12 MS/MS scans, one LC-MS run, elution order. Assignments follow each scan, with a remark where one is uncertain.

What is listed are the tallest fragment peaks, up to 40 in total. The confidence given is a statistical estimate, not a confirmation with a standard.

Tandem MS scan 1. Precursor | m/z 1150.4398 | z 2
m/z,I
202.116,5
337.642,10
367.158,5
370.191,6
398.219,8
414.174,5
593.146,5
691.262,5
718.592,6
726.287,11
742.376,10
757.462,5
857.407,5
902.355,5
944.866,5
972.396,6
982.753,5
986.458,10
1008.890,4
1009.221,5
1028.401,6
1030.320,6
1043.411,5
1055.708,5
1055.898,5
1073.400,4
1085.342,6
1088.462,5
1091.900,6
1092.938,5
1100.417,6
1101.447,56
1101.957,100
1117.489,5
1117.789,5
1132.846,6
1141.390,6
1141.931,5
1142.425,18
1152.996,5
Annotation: {"parent-H3PO4++ M+1": 1101.957, "parent-H3PO4++": 1101.447, "b7": 726.287, "y6": 742.376, "y8": 986.458, "y3": 398.219, "b9-H3PO4": 972.396, "b18-H3PO4++": 1028.401, "y7": 857.407, "parent-NH3++": 1141.931, "y16++": 1008.890, "y17++": 1073.400}
Top candidate: PGEEPSEYT[Phospho]DEEDTKDHNK 0.80; alternatively PGEEPS[Phospho]EYTDEEDTKDHNK 0.10; alternatively PGEEPSEY[Phospho]TDEEDTKDHNK 0.05
Taxon: Homo sapiens

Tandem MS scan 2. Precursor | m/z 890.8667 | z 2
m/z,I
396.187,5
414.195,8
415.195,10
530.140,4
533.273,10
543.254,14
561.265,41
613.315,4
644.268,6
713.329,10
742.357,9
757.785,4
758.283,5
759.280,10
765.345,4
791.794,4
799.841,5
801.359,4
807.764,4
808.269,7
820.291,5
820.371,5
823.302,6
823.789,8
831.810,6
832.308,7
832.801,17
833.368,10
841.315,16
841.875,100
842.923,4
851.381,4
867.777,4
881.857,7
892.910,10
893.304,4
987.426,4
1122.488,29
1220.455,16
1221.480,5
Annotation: {"parent-H3PO4++": 841.875, "b6": 561.265, "y11-H3PO4": 1122.488, "y11": 1220.455, "b6-H2O": 543.254, "y7": 713.329, "a6": 533.273, "b5": 414.195, "parent-H2O++": 881.857, "b5-H2O": 396.187}
Top candidate: PGSTAFPS[Phospho]QDGETGGHR 0.60

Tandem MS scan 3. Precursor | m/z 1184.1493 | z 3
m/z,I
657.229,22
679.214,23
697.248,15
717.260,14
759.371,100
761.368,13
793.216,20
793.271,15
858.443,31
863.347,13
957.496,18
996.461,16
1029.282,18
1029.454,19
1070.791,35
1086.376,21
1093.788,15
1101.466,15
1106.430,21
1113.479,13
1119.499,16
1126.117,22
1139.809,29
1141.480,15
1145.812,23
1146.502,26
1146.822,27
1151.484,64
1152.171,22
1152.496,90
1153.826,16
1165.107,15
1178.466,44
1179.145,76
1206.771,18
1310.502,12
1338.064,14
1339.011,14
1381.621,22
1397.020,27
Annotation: -
Top candidate: no confident match

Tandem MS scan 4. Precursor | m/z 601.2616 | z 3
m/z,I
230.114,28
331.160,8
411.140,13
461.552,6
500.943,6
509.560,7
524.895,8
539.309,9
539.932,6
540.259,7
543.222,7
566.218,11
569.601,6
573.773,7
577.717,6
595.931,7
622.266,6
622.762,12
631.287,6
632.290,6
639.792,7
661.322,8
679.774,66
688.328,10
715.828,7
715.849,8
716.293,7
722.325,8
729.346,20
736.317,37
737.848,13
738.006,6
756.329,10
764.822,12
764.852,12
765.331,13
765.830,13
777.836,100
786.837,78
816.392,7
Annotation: {"b14-H2O++": 777.836, "b14++": 786.837, "b12++": 679.774, "b13++": 736.317, "y2": 230.114, "b3": 411.140, "b14-H3PO4++": 737.848, "y3": 331.160, "b11++": 622.266}
Top candidate: S[Phospho]RSHTSEGAHLDITPN 0.30; alternatively SRS[Phospho]HTSEGAHLDITPN 0.20

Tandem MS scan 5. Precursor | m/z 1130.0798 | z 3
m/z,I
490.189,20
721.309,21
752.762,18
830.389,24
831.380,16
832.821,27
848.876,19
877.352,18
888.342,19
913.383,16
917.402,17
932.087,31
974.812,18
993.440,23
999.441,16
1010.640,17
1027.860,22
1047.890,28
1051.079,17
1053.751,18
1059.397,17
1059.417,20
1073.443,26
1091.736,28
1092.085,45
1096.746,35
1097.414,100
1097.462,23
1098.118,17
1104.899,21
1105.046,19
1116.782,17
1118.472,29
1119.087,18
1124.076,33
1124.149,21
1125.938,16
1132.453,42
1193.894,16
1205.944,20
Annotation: -
Top candidate: none found

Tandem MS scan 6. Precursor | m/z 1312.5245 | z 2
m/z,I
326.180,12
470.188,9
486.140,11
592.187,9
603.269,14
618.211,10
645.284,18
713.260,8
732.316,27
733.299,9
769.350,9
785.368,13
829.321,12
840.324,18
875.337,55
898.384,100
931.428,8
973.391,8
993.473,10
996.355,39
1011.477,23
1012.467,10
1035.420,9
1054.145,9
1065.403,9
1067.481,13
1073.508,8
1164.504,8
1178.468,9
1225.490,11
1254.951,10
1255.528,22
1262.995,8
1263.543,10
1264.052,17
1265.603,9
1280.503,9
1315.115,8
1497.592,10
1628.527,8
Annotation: {"y8-H3PO4": 898.384, "b10": 875.337, "y6": 732.316, "y9-H3PO4": 1011.477, "b8": 645.284, "parent-H3PO4++ M+1": 1264.052, "y5": 603.269, "b16-H2O": 1497.592, "parent-H3PO4++": 1263.543}
Top candidate: LGGGSSGEDDPLGEEDLPS[Phospho]EEDSPR 0.80; alternatively LGGGSSGEDDPLGEEDLPSEEDS[Phospho]PR 0.10
Taxon: Homo sapiens

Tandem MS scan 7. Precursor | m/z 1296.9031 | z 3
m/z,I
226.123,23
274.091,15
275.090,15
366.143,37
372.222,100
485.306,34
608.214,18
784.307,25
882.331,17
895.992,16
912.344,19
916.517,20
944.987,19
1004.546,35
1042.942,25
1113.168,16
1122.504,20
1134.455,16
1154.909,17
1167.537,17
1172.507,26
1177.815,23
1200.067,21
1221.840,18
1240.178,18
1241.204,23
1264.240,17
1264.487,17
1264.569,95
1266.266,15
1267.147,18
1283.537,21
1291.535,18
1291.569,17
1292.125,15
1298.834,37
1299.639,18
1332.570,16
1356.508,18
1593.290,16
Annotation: -
Top candidate: no reliable match

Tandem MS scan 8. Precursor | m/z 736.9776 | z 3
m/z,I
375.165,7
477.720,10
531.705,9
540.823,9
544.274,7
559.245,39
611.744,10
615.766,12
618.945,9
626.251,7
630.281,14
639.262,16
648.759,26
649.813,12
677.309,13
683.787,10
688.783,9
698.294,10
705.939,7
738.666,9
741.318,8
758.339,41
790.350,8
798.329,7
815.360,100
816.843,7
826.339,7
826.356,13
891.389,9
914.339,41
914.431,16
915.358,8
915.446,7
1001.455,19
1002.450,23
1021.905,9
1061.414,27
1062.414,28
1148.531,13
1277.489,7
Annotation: {"y9": 815.360, "b7": 914.339, "y8": 758.339, "y6": 559.245, "b8 M+1": 1062.414, "b8": 1061.414, "y11 M+1": 1002.450, "y11": 1001.455, "y10": 914.431, "y7": 630.281, "y12": 1148.531, "b12-H3PO4++": 677.309, "b11-H2O++": 688.783, "y8-NH3": 741.318, "b14-H2O++": 816.843, "y9-NH3": 798.329, "b10-H2O": 1277.489}
Top candidate: RFS[Phospho]ADEQFFSVGQAASSSAH 0.90
PTMs: phosphorylation on S3
Calculated mass: 2207.9273 Da
Matched intensity: 64%
Taxon: Homo sapiens

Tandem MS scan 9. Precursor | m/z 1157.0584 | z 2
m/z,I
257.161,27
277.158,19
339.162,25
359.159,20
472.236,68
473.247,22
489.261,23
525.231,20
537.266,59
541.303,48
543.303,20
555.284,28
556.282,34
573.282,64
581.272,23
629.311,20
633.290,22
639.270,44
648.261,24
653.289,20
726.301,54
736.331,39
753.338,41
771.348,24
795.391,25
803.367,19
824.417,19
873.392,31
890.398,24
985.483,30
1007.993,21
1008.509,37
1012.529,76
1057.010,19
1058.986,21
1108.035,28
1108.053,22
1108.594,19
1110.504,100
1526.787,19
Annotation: {"y10": 1110.504, "y10-H3PO4": 1012.529, "b5": 472.236, "b6": 573.282, "y6": 726.301, "y5": 639.270, "parent-H3PO4++": 1108.053}
Top candidate: SLPSSTVTSETLPSSLSPS[Phospho]VEK 0.90
PTMs: phosphorylation on S19
Calculated mass: 2312.1036 Da
Matched intensity: 33%
Taxon: Homo sapiens

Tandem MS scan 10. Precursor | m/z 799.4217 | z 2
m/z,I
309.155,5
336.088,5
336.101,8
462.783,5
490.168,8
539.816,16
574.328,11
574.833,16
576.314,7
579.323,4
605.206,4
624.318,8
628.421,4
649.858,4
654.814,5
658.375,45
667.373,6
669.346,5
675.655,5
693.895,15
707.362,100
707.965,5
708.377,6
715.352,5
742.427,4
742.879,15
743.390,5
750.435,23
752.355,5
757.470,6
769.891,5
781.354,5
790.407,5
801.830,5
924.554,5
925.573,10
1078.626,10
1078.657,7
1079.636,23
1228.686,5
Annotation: {"y13++": 707.362, "y13-H3PO4++": 658.375, "parent-H3PO4++": 750.435, "y10++": 539.816, "y14-H3PO4++": 693.895, "y14++": 742.879, "y11-H3PO4++": 574.328, "y10": 1078.626, "int(PAS[Phospho]PG)": 490.168, "b7-H3PO4": 576.314, "parent-H2O++": 790.407, "y8++": 462.783, "y8": 924.554}
Top candidate: LAPAS[Phospho]PGPAQLQLVR 0.90
PTMs: phosphorylation on S5
Calculated mass: 1596.8389 Da
Matched intensity: 60%
Taxon: Homo sapiens

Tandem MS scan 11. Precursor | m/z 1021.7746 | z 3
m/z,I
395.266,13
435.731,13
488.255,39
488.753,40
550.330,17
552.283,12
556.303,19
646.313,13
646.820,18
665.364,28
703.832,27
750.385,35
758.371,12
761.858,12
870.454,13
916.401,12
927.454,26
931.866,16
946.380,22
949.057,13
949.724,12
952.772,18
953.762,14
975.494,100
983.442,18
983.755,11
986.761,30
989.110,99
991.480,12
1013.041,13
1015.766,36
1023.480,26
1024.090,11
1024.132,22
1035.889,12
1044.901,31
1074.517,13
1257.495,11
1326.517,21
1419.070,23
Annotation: {"y9": 975.494, "parent-H3PO4+++": 989.110, "y9++ M+1": 488.753, "y9++": 488.255, "parent-H2O+++": 1015.766, "y7": 750.385, "b18++": 1044.901, "b6": 665.364, "y13++": 703.832, "b8": 927.454, "y25++": 1419.070, "y25+++": 946.380, "y5": 556.303, "y12++ M+1": 646.820, "b5": 550.330, "b17-H3PO4++": 931.866, "b4-H2O": 395.266, "y12++": 646.313, "b9": 1074.517, "b18-H2O++": 1035.889, "y10++": 552.283, "y22++": 1257.495}
Top candidate: LLSVHDFDFEGDS[Phospho]DDSTQPQGHSLHLS 0.85; alternatively LLSVHDFDFEGDSDDS[Phospho]TQPQGHSLHLS 0.05
PTMs: phosphorylation on S13
Calculated mass: 3062.2931 Da
Matched intensity: 70%
Taxon: Homo sapiens

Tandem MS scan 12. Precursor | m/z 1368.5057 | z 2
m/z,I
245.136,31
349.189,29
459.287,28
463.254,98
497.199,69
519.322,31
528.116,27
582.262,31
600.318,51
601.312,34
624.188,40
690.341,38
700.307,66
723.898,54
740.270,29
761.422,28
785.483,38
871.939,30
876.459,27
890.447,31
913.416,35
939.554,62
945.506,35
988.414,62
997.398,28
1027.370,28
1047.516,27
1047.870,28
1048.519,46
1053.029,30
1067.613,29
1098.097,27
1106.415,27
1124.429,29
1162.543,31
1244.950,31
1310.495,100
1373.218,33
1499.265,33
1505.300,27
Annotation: {"y4": 463.254, "y5": 600.318, "y10": 1162.543, "y7": 876.459, "y9": 1047.516}
Top candidate: S[Phospho]GVSSDNEDDDDEEDGNYLHPSLF 0.20; alternatively SGVS[Phospho]SDNEDDDDEEDGNYLHPSLF 0.20; alternatively SGVSS[Phospho]DNEDDDDEEDGNYLHPSLF 0.20

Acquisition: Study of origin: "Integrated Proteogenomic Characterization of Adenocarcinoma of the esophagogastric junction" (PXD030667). The sample under study is from Homo sapiens. Protease for the digest: trypsin. Run on autoflex.